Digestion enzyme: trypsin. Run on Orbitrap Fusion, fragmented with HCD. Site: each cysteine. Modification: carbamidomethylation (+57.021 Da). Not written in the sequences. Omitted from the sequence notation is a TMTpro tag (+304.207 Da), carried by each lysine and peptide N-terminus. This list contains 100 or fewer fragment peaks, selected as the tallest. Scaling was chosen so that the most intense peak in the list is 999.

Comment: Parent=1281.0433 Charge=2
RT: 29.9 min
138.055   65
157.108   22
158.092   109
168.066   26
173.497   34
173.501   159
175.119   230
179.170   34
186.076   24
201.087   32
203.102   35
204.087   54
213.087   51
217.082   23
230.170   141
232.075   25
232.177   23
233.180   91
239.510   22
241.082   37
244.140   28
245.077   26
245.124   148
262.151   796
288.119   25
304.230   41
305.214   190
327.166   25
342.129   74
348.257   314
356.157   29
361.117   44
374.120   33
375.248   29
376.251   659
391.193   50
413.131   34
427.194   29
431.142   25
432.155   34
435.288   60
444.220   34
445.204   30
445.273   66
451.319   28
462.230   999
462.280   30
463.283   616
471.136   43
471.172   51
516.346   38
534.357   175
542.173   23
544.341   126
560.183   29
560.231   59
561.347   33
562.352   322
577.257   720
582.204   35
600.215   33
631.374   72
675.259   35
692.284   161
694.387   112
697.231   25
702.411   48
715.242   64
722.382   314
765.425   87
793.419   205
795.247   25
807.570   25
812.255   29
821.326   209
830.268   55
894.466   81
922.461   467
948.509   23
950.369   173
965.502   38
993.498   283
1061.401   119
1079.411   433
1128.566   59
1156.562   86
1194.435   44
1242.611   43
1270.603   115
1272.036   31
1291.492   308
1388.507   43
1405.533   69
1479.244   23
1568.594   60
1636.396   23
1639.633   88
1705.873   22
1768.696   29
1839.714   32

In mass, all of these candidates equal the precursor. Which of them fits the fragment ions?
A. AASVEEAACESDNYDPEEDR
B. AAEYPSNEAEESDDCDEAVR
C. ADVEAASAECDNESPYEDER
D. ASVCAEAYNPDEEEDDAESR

D (ASVCAEAYNPDEEEDDAESR). Ion types: b and y; matched: 2 for A, 2 for B, 3 for C and 24 for D.

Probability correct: 99%
Peak labels: y1-H2O+ at 157.108; y1-NH3+ at 158.092; y1+ at 175.119; AE internal at 201.087; PD internal at 213.087; ES internal at 217.082; CA internal at 232.075; y2-H2O+ at 244.140; DE internal at 245.077; y2-NH3+ at 245.124; y2+ at 262.151; AES internal at 288.119; intact tag at 305.214; PDE internal at 342.129; a1+ at 348.257; CAE internal at 361.117; DEE internal at 374.120; b1+ at 376.251; y3+ at 391.193; EDDA internal at 431.142; CAEA internal at 432.155; a2+ at 435.288; y4-H2O+ at 444.220; y4-NH3+ at 445.204; b2-H2O+ at 445.273; y4+ at 462.230; b2+ at 463.283; PDEE internal at 471.172; a3+ at 534.357; b3-H2O+ at 544.341; y5-NH3+ at 560.231; b3+ at 562.352; y5+ at 577.257; PDEEE internal at 600.215; y6-NH3+ at 675.259; y6+ at 692.284; a4+ at 694.387; PDEEED internal at 715.242; b4+ at 722.382; a5+ at 765.425; b5+ at 793.419; y7+ at 821.326; a6+ at 894.466; b6+ at 922.461; y8+ at 950.369; a7+ at 965.502; b7+ at 993.498; y9-H2O+ at 1061.401; y9+ at 1079.411; a8+ at 1128.566; b8+ at 1156.562; y10+ at 1194.435; a9+ at 1242.611; b9+ at 1270.603; prec-H2O++ at 1272.036; y11+ at 1291.492; y12-NH3+ at 1388.507; y12+ at 1405.533; y13+ at 1568.594; y14+ at 1639.633; y16+ at 1839.714